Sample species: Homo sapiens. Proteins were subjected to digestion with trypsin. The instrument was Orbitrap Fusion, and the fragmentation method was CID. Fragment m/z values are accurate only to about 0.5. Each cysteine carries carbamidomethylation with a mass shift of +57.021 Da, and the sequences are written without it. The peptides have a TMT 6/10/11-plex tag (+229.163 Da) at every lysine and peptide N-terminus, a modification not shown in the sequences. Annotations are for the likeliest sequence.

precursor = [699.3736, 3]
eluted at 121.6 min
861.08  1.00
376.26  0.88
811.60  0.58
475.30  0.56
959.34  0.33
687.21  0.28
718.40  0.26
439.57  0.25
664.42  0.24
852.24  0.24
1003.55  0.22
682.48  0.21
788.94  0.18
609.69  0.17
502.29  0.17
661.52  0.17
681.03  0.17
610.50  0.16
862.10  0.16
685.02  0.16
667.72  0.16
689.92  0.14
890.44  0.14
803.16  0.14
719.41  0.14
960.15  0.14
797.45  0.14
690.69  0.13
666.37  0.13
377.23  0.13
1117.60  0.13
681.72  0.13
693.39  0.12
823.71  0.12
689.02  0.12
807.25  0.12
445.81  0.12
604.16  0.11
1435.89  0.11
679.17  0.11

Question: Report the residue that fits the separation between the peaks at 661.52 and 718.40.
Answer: Gap 56.88: glycine (G), residue mass 57.02.

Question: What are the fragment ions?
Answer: 376.26: y1 +K, 475.30: y2 +V, 661.52: y3 +W, 718.40: y4 +G, 604.16: y8^2, 890.44: b7, 445.81: b7^2, 1003.55: b8 +I, 502.29: b8^2, 1117.60: b9 +N, 609.69: b10^2 +T, 689.92: b11^2 +C, 811.60: b13^2 +GW, 861.08: b14^2 +V, 681.03: b11-18^2, 693.39: precursor-18^3, 377.23: y1 iso1, 719.41: y4 iso1

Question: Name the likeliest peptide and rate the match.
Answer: ASVSGCVINTCGWVK - 99%

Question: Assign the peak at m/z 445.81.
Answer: Ion b7^2 is the peak at m/z 445.81: the first 7 residues (ASVSGCV), charge 2+.

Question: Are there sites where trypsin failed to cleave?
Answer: It has none.